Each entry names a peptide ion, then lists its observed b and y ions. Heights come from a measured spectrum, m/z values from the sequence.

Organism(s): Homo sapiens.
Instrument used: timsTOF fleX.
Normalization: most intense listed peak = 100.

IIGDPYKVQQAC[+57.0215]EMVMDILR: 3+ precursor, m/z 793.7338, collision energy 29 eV
399.224 100 b4
516.314 48 y4
571.814 47 b10++
583.772 87 y9++
607.332 60 b11++
647.354 47 y5
687.348 45 b12++
746.423 69 y6
747.349 59 y12++
751.869 40 b13++
817.389 56 b14++
877.463 28 y7
886.503 66 b8
990.989 83 y16++
1006.506 40 y8
1077.013 55 y18++
1133.555 62 y19++
1142.620 54 b10
1166.537 29 y9
1213.658 8 b11

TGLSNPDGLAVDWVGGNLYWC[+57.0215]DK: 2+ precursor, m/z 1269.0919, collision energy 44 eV
608.250 47 y4
742.337 62 b8
771.313 63 y5
884.397 62 y6
926.458 69 b10
1025.526 100 b11
1112.483 70 y9
1211.551 32 y10
1425.701 96 b14

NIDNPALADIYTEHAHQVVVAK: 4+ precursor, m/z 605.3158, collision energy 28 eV
317.218 10 y3
343.161 36 b3
416.287 38 y4
457.204 75 b4
494.788 33 y9++
515.355 31 y5
554.257 39 b5
559.309 36 y10++
609.833 81 y11++
625.294 33 b6
643.414 22 y6
691.365 91 y12++
738.378 16 b7
747.907 18 y13++
780.473 42 y7
805.420 53 y14++
809.415 19 b8
840.939 100 y15++
851.510 17 y8
897.481 91 y16++
924.442 39 b9
932.999 47 y17++
981.526 29 y18++
988.569 12 y9
1037.526 4 b10
1101.053 26 b20++
1117.611 16 y10
1218.659 5 y11

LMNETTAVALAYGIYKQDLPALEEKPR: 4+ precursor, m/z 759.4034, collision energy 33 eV
359.175 84 b3
470.267 100 y8++
488.217 55 b4
526.809 42 y9++
584.322 88 y10++
648.351 38 y11++
658.352 45 y5
690.313 53 b6
712.399 63 y12++
761.350 51 b7
771.436 31 y6
793.930 65 y13++
842.473 47 y7
850.473 82 y14++
860.418 49 b8
878.983 9 y15++
931.455 21 b9
939.526 64 y8
991.998 18 b18++
996.033 60 y17++
1048.540 53 b19++
1052.575 21 y18++
1052.610 20 y9
1088.094 42 y19++
1115.577 46 b11
1137.628 61 y20++
1167.637 49 y10
1223.671 41 y22++
1274.194 38 y23++
1295.695 56 y11

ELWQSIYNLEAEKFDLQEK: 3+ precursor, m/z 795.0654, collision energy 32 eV
404.214 50 y3
429.213 21 b3
517.298 49 y4
557.272 43 b4
618.809 35 y10++
644.304 31 b5
732.372 58 y12++
779.393 14 y6
813.904 37 y13++
870.446 100 y14++
907.488 43 y7
913.962 91 y15++
977.991 23 y16++
1071.031 33 y17++
1107.568 33 y9
1349.695 7 y11

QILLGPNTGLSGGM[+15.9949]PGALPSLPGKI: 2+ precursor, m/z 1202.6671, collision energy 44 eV
355.234 56 b3
414.271 72 y4
468.318 13 b4
711.440 100 y7
824.524 48 y8
1049.635 53 y11
1355.699 11 b14

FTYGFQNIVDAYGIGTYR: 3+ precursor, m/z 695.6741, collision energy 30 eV
415.214 75 y7++
439.230 26 y3
450.732 100 y8++
469.208 54 b4
496.251 60 y4
609.336 38 y5
666.357 81 y6
744.335 10 b6
829.420 86 y7
858.378 80 b7
900.457 46 y8
971.462 74 b8
1015.484 69 y9
1114.553 20 y10
1185.557 22 b10
1256.595 26 b11
1476.679 49 b13

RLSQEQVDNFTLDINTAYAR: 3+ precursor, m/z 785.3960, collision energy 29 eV
246.156 22 y2
357.224 59 b3
409.219 62 y3
421.230 68 b7++
478.743 86 b8++
480.257 58 y4
485.283 42 b4
569.299 96 y10++
581.304 45 y5
609.299 100 b10++
614.326 57 b5
642.833 71 y11++
659.823 59 b11++
695.347 53 y6
699.854 60 y12++
716.365 64 b12++
742.384 48 b6
773.878 59 b13++
808.431 49 y7
830.420 90 b14++
841.453 20 b7
887.442 55 b15++
923.458 42 y8
937.966 9 b16++
956.480 23 b8
973.484 50 b17++
1036.542 67 y9
1070.522 48 b9
1137.590 30 y10
1217.591 53 b10
1659.834 24 b14